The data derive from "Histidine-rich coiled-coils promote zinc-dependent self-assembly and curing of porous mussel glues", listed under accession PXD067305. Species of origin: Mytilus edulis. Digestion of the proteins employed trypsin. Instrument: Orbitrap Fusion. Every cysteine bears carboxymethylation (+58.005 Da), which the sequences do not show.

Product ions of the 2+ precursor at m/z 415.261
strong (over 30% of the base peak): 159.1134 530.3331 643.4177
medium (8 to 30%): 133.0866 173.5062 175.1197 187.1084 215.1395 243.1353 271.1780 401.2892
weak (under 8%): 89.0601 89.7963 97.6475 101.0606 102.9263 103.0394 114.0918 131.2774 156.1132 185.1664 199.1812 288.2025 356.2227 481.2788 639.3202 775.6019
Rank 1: SVIEIIR
Posterior probability: 0.98
PTMs: none; Molecular formula: C37H68N10O11; Monoisotopic mass: 828.5069 Da; Explained intensity: 78%; Backbone bonds with an ion: 5 of 6
Annotation:
mz,ion
159.1134,a2
643.4177,y5
530.3331,y4
401.2892,y3
175.1197,y1
187.1084,b2
243.1353,int IE
215.1395,int IE-CO
271.1780,y2-NH3
356.2227,int IEI
288.2025,y2